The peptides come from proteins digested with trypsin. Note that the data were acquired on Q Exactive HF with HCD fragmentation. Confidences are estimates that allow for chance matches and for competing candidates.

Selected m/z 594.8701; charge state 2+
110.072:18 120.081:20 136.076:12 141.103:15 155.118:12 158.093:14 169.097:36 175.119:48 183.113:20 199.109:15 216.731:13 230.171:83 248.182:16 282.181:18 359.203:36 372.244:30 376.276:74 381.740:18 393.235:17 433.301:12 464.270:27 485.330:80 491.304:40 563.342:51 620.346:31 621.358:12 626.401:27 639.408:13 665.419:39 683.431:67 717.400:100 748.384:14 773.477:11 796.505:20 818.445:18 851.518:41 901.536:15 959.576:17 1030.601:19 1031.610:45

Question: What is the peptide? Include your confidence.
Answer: [TMT6plex]-YAVPLAGLR, probability 99%

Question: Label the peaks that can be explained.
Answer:
m/z 136.076: Y immonium
m/z 158.093: y1-NH3
m/z 175.119: y1
m/z 230.171: cleaved tag
m/z 282.181: internal-PLA
m/z 393.235: b1
m/z 464.270: b2
m/z 563.342: b3
m/z 626.401: y6
m/z 773.477: b5
m/z 796.505: y8
m/z 901.536: b7
Probably mixed in: [TMT6plex]-AALPTPALTPEDK[TMT6plex], charge 3, m/z 594.69; its peaks: b2 372.244, y1 376.276, b3 485.330, y2 491.304, y3 620.346, b5 683.431, y4 717.400, y5 818.445, b7 851.518